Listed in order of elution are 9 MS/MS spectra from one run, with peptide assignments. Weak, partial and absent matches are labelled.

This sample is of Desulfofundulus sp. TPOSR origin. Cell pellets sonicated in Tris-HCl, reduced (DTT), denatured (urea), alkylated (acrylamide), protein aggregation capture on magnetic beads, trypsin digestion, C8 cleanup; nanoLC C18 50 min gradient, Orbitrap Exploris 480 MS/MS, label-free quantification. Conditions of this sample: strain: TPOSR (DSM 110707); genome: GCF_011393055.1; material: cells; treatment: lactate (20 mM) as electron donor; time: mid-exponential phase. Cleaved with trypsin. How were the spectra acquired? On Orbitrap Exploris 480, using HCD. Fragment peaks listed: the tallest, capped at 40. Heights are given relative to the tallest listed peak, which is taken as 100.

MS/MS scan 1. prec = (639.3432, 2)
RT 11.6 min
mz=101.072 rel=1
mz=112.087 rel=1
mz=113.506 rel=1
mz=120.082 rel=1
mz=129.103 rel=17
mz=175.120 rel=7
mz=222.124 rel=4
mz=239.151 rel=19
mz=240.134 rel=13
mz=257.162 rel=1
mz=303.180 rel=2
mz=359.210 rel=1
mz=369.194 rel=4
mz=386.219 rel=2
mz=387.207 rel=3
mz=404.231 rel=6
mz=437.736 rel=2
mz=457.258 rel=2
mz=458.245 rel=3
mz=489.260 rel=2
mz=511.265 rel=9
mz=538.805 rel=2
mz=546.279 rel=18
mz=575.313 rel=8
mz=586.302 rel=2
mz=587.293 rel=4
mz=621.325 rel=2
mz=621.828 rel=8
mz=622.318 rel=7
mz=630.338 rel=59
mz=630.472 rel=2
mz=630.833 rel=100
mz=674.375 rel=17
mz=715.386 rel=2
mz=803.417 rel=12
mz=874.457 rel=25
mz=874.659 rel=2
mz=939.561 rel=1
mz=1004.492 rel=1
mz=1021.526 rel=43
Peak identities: 175.120 y1 +R | 303.180 y2 +Q | 489.260 y3 +W | 546.279 y4 +G | 674.375 y5 +K | 803.417 y6 +E | 874.457 y7 +A | 437.736 y7 2+ | 1021.526 y8 +F | 511.265 y8 2+ | 575.313 y9 2+ +K | 257.162 b2 +QK | 404.231 b3 +F | 1004.492 y8-NH3 | 239.151 b2-H2O | 240.134 b2-NH3 | 386.219 b3-H2O | 387.207 b3-NH3 | 457.258 b4-H2O | 458.245 b4-NH3 | 586.302 b5-H2O | 715.386 b6-NH3 | 101.072 a1 | 630.338 precursor-H2O 2+ | 630.833 precursor-NH3 2+ | 112.087 imm. R-NH3 | 120.082 imm. F
Interpretation: QKFAEKGWQR
Estimated confidence: 99%
Modifications: none
Molecular formula: C58H88N18O15
Intensity explained: 87%

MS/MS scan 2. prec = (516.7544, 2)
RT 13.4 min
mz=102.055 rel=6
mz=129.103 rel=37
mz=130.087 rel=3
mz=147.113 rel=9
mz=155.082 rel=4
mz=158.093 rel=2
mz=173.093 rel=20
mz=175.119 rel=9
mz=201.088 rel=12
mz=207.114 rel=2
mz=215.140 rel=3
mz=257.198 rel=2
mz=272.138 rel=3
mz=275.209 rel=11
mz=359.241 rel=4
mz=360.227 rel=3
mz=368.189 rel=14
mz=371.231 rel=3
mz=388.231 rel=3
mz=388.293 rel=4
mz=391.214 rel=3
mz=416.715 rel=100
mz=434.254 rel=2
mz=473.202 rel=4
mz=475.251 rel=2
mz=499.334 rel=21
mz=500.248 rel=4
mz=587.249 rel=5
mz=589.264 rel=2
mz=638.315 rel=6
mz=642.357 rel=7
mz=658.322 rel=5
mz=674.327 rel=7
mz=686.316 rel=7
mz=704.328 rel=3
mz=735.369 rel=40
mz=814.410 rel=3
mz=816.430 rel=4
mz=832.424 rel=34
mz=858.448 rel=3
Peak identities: 147.113 y1 +K | 360.227 y3 +NV | 475.251 y4 +D | 638.315 y5 +Y | 735.369 y6 +P | 368.189 y6 2+ | 832.424 y7 +P | 416.715 y7 2+ | 201.088 b2 +AE | 129.103 y1-H2O | 130.087 y1-NH3 | 814.410 y7-H2O | 173.093 a2 | 473.202 int PPYD | 587.249 int PPYDN | 589.264 int PYDNV | 686.316 int PPYDNV | 102.055 imm. E
Interpretation: AEPPYDNVK
Estimated confidence: 99%
Modifications: none
Molecular formula: C46H69N11O16
Intensity explained: 74%

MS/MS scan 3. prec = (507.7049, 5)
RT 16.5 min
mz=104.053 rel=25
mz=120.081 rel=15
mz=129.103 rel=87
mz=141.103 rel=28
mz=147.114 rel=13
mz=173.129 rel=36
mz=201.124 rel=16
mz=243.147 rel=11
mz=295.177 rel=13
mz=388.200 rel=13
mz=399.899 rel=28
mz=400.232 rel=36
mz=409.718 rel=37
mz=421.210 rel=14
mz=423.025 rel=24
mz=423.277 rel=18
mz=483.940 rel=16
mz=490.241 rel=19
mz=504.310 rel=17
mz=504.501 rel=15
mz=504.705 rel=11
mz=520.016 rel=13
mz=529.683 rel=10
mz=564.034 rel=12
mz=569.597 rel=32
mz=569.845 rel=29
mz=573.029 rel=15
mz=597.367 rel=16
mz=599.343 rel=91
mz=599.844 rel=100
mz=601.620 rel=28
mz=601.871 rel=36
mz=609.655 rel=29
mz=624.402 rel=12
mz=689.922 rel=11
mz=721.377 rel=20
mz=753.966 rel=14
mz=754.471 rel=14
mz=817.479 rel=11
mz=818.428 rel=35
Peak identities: 147.114 y1 +K | 721.377 y6 | 818.428 y7 +P | 409.718 y7 2+ | 599.343 y16 3+ | 689.922 b12 2+ | 753.966 b13 2+ +K | 573.029 b15 3+ +PL | 129.103 y1-H2O | 104.053 imm. M | 754.471 b13 2+ iso1
Interpretation: MKIRPLGERVVVKPLPSEEKTK
Estimated confidence: 90%
Modifications: none
Molecular formula: C113H200N32O31S
Intensity explained: 35%

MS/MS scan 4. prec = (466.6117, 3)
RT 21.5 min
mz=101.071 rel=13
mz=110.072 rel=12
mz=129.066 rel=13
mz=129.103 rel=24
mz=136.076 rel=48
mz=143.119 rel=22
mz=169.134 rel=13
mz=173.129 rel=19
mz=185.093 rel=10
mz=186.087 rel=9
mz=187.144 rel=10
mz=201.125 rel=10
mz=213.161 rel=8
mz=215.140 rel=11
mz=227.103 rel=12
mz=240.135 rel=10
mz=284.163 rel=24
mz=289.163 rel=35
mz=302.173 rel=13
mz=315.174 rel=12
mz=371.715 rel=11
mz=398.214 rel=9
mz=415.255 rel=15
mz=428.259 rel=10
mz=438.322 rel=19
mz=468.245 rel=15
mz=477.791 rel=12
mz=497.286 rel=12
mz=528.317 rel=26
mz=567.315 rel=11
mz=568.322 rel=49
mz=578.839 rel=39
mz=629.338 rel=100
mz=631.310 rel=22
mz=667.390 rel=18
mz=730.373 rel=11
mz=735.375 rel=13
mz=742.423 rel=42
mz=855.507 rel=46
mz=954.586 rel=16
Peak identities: 289.163 y2 +NR | 629.338 y5 +PKD | 315.174 y5 2+ | 742.423 y6 +L | 371.715 y6 2+ | 855.507 y7 +I | 428.259 y7 2+ | 477.791 y8 2+ +V | 528.317 y9 2+ +T | 578.839 y10 2+ +T | 129.066 b2 +AG | 101.071 a2 | 173.129 int TV-CO | 187.144 int IT-CO | 201.125 int TV | 213.161 int VI | 215.140 int IT | 284.163 int TTV-H2O | 302.173 int TTV | 415.255 int ITTV
Interpretation: AGITTVILPKDNR
Estimated confidence: 99%
Modifications: none
Molecular formula: C61H108N18O19
Intensity explained: 57%
Probably mixed in: YPEIQVVAVNHK, 3+, precursor 466.26. Ions: 398.214 y3 | 497.286 y4 | 568.322 y5 | 631.310 b5 | 667.390 y6

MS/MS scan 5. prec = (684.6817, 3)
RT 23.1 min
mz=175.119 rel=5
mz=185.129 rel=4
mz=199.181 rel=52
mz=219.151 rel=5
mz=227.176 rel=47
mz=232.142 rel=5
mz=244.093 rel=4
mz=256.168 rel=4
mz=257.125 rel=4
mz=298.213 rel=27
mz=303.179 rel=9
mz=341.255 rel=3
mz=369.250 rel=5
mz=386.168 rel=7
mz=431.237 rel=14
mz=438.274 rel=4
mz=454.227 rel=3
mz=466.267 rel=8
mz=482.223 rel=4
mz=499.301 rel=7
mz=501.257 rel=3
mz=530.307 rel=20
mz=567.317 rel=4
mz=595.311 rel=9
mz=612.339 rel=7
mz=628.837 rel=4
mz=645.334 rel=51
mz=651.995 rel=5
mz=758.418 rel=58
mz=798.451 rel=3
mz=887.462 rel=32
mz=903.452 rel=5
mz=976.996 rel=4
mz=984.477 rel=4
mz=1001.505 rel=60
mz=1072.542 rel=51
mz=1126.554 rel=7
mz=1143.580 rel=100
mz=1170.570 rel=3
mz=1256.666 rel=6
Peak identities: 175.119 y1 +R | 903.452 y16 2+ | 976.996 y17 2+ +F | 219.151 a2
Interpretation: VFEMNIGRTGLSESEARR
Estimated confidence: 60%
Probably mixed in: ILAANEIDVQAGR, 2+, precursor 685.38. Ions: 227.176 b2 | 232.142 y2 | 298.213 b3 | 303.179 y3 | 369.250 b4 | 431.237 y4 | 530.307 y5 | 612.339 b6 | 645.334 y6 | 758.418 y7 | 887.462 y8 | 1001.505 y9 | 1072.542 y10 | 1143.580 y11 | 1256.666 y12

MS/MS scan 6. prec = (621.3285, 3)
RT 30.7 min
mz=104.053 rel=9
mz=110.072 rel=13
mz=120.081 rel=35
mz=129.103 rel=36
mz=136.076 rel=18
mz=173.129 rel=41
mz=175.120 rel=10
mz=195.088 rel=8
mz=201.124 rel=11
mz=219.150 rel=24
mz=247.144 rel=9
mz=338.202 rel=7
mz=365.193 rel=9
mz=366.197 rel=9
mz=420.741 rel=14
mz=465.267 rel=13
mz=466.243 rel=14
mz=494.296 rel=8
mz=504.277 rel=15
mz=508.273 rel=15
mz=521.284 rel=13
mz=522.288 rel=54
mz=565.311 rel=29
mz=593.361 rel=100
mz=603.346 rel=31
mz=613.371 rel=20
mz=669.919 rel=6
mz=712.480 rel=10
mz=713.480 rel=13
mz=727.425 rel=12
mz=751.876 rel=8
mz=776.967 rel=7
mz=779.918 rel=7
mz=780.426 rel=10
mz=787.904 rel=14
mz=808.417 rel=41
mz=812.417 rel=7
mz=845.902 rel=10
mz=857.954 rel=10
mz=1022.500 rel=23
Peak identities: 175.120 y1 +R | 466.243 y3 +YQ | 565.311 y4 +V | 420.741 y6 2+ +FK | 751.876 y11 2+ | 808.417 y12 2+ +L | 857.954 y13 2+ +V | 247.144 b2 +FV | 1022.500 b8 | 219.150 a2 | 120.081 imm. F | 136.076 imm. Y
Interpretation: FVLFREDDFKVYQR
Estimated confidence: 99%
Modifications: none
Molecular formula: C88H128N22O23
Intensity explained: 32%

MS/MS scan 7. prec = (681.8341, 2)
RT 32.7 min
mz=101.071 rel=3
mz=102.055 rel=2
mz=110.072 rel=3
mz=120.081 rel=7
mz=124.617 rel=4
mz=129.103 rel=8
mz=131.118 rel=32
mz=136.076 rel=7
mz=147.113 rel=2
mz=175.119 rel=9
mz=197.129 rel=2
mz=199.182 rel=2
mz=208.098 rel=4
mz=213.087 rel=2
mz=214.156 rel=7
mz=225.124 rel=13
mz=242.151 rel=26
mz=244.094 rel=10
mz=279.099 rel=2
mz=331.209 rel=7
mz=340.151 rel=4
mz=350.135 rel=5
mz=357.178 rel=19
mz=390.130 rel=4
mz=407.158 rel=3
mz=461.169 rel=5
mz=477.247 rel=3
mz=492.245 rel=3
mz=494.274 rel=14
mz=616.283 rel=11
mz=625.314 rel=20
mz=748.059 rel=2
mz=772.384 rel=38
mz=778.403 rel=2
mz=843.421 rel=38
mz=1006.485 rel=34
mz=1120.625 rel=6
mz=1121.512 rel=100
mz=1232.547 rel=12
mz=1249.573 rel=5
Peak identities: 175.119 y1 +R | 331.209 y3 +GV | 494.274 y4 +Y | 625.314 y5 +M | 772.384 y6 +F | 843.421 y7 +A | 1006.485 y8 +Y | 1121.512 y9 +D | 1249.573 y10 +Q | 242.151 b2 +LQ | 357.178 b3 +D | 477.247 y4-NH3 | 1232.547 y10-NH3 | 616.283 y10-H2O 2+ | 225.124 b2-NH3 | 340.151 b3-NH3 | 214.156 a2 | 244.094 int QD | 279.099 int DY | 350.135 int DYA | 407.158 int QDY | 101.071 imm. Q | 120.081 imm. F | 136.076 imm. Y
Interpretation: LQDYAFMYGVR
Estimated confidence: 99%
Modifications: none
Molecular formula: C63H91N15O17S
Intensity explained: 82%

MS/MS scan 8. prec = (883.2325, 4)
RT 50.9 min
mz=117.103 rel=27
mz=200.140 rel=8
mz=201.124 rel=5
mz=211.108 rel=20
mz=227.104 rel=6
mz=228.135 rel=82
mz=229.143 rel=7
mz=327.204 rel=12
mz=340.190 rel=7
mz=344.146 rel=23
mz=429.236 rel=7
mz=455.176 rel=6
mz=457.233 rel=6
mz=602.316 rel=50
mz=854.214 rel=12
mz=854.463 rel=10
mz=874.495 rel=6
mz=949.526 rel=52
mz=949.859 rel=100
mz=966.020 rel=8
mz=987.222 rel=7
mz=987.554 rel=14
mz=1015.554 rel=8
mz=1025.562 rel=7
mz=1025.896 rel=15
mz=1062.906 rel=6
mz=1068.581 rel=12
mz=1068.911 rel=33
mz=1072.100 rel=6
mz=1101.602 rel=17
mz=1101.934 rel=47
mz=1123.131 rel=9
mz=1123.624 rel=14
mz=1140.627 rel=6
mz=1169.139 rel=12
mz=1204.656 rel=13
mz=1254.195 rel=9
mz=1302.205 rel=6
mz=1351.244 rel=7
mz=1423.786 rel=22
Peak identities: 602.316 y6 | 966.020 y18 2+ | 1015.554 y19 2+ +V | 1072.100 y20 2+ +L | 1140.627 y21 2+ +H | 1169.139 y22 2+ +G | 1204.656 y23 2+ +A | 1254.195 y24 2+ +V | 1423.786 y27 2+ +PEI | 949.526 y27 3+ | 987.222 y28 3+ +I | 1025.562 y29 3+ +D | 1068.581 y30 3+ +E | 1101.602 y31 3+ +V | 228.135 b2 +VQ | 327.204 b3 +V | 1302.205 y25-NH3 2+ | 211.108 b2-NH3 | 200.140 a2 | 227.104 int PE | 340.190 int IPE | 344.146 int VED | 457.233 int VEDI | 949.859 y27 3+ iso1 | 987.554 y28 3+ iso1 | 1025.896 y29 3+ iso1 | 1068.911 y30 3+ iso1 | 1101.934 y31 3+ iso1
Interpretation: VQVEDIPEIVAGHLVGGQVVERLLYVDPATGEK
Estimated confidence: 90%
Modifications: none
Molecular formula: C158H257N41O50
Intensity explained: 84%

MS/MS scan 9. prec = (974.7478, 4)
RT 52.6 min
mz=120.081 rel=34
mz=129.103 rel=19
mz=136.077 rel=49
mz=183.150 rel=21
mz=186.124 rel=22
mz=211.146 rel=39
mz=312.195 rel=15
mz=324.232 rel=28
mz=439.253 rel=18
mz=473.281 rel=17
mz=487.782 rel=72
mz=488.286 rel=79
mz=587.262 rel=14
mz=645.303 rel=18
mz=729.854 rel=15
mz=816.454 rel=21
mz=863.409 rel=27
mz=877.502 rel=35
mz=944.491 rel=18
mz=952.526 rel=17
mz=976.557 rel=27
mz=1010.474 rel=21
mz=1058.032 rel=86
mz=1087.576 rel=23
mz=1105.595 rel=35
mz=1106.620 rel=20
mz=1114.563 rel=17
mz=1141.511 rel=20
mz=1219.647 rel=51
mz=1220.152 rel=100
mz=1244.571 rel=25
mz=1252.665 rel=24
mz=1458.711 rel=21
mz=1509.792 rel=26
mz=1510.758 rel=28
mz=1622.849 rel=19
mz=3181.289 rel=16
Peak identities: 473.281 y5 | 877.502 y9 | 439.253 y9 2+ | 487.782 y10 2+ +P | 1105.595 y11 +M | 1252.665 y12 +F | 1509.792 y15 +GAE | 1622.849 y16 +L | 1058.032 y20 2+ | 1114.563 y21 2+ +L | 1219.647 y23 2+ +PL | 186.124 b2 +GK | 1244.571 b12 | 1458.711 b14 +LT | 729.854 b14 2+ | 183.150 int PL-CO | 211.146 int PL | 312.195 int LTP | 120.081 imm. F | 136.077 imm. Y | 488.286 y10 2+ iso1 | 1220.152 y23 2+ iso1
Interpretation: GKFAYDYGDVAGLTPLLPMYTLGAEFMPPGIHAGGLR
Estimated confidence: 90%
Modifications: none
Molecular formula: C181H271N43O49S2
Intensity explained: 72%